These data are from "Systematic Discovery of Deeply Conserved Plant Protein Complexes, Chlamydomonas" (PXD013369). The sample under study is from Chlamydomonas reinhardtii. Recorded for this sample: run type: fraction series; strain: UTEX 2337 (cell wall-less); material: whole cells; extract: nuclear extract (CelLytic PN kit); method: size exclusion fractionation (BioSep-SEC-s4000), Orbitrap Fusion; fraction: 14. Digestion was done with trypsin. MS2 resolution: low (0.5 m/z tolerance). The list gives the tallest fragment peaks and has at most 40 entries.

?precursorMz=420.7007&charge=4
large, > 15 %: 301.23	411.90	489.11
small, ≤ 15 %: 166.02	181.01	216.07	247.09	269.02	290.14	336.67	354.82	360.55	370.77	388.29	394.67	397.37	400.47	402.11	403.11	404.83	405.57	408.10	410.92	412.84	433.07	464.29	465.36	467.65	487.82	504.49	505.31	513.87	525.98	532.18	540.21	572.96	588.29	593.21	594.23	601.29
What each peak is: 216.07 [b2], 290.14 [y2], 301.23 [y5++], 465.36 [y12+++], 489.11 [y13+++], 525.98 [y14-H2O+++ or y14-NH3+++], 540.21 [b10++], 601.29 [y5]
Sequences that fit:
#1 SQAPM[Oxidation]DKPHAPVDDR: 98%
Modified residues: oxidation on M5
Formula: C69H110N22O25S
Calculated monoisotopic mass: 1678.7733 Da
Precursor error: +0.2 ppm
Organism: Chlamydomonas reinhardtii
Measured neutral mass: 1678.774 Da